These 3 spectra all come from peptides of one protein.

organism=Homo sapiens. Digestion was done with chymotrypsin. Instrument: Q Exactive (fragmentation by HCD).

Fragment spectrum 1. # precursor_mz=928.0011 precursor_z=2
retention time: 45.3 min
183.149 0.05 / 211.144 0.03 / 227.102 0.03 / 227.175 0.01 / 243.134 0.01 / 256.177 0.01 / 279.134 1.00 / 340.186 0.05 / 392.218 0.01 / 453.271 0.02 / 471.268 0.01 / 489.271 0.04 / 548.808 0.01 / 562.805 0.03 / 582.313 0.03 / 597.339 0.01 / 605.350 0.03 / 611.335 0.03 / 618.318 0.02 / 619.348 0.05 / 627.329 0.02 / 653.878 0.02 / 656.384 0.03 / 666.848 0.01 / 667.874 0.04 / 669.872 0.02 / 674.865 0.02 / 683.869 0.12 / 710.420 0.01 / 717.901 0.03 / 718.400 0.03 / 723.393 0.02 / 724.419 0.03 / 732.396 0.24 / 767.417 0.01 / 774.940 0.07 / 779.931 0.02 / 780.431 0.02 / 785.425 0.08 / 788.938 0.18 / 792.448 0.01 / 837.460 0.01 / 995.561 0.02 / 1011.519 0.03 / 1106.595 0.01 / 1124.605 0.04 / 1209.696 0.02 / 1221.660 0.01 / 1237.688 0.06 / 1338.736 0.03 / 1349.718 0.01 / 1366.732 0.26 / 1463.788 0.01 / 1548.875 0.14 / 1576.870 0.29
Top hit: VRTNGKEPELLEPIPY
Probability: 0.99
Annotated peaks: 279.134 y2; 1576.870 b14; 1366.732 b12; 732.396 b13(2+); 788.938 b14(2+); 1548.875 a14; 683.869 b12(2+); 785.425 b7; 1237.688 b11; 183.149 internal PI-28; 340.186 internal PEL; 619.348 b11(2+); 1124.605 b10; 489.271 y4; 1011.519 b9; 227.102 internal EP; 582.313 internal PELLE; 1338.736 a12; 211.144 internal PI; 656.384 b6; 562.805 b10(2+); 674.865 b12-18(2+); 453.271 internal PELL; 780.431 b14-17(2+); 618.318 y5; 779.931 b14-18(2+); 1209.696 a11; 723.393 b13-18(2+); 1106.595 b10-18; 767.417 b7-18; 392.218 y3; 256.177 b2; 471.268 b4; 1463.788 b13; 837.460 b15(2+); 227.175 internal LL; 243.134 internal EL

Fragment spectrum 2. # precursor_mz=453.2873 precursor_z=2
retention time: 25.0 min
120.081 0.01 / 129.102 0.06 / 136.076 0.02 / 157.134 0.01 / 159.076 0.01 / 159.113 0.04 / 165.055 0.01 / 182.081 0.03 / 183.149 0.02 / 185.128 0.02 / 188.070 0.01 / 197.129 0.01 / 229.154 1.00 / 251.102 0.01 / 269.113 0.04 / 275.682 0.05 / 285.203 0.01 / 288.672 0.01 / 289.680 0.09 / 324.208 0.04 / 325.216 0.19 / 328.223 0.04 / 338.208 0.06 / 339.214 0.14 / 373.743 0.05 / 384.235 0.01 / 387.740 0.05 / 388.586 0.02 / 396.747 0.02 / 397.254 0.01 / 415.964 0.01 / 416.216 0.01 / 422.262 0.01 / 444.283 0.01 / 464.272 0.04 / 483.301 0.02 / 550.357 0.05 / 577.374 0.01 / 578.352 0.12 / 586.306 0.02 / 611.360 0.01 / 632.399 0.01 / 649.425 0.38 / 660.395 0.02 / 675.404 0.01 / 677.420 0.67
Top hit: RKHGVVPL
Probability: 0.99
Annotated peaks: 229.154 y2; 677.420 b6; 649.425 a6; 339.214 b6(2+); 578.352 b5; 289.680 b5(2+); 550.357 a5; 387.740 b7(2+); 328.223 y3; 660.395 b6-17; 285.203 b2; 197.129 internal VP; 422.262 b3; 444.283 p-18(2+)

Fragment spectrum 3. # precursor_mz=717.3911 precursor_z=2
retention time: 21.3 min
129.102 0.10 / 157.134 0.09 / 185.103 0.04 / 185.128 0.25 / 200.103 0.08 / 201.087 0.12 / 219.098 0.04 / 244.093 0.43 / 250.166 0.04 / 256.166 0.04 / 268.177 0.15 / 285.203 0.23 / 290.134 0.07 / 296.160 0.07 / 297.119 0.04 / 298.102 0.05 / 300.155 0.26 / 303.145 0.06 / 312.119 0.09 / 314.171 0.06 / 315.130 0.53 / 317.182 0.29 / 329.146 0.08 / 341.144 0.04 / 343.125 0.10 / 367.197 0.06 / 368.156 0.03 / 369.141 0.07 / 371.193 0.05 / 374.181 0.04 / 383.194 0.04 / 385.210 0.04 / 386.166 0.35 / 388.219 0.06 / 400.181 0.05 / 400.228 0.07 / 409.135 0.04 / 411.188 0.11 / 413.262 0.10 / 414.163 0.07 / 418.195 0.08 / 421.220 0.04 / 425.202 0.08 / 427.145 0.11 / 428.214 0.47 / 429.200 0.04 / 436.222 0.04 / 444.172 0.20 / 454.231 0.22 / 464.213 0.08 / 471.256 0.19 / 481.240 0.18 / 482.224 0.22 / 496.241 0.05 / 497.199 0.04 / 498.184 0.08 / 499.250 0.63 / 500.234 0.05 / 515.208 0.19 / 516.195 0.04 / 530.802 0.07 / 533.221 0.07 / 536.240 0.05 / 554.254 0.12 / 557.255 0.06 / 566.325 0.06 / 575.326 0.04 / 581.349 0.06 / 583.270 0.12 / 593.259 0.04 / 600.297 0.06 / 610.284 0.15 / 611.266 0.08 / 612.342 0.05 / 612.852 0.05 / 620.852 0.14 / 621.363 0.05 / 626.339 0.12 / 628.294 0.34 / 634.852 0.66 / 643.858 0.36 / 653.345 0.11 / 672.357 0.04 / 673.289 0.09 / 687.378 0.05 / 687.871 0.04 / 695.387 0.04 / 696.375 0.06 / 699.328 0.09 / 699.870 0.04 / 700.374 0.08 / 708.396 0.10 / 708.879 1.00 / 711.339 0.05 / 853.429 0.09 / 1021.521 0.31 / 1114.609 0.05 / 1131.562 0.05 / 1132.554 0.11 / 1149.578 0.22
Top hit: KRQPAPPREAHF
Probability: 0.99
Annotated peaks: 708.879 p-17(2+); 634.852 b11(2+); 1021.521 y9; 285.203 b2; 1149.578 y10; 268.177 b2-17; 626.339 b11-17(2+); 653.345 y11(2+); 1132.554 y10-17; 413.262 b3; 853.429 y7; 530.802 b9(2+); 303.145 y2; 566.325 b10(2+); 581.349 b5; 1131.562 y10-18; 1114.609 b10-17; 374.181 y3

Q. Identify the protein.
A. Large ribosomal subunit protein eL21 (RPL21, P46778).

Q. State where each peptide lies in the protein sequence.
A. RKHGVVPL (20-27), KRQPAPPREAHF (129-140), VRTNGKEPELLEPIPY (141-156).

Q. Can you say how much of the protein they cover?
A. 36 of 160 residues (22%).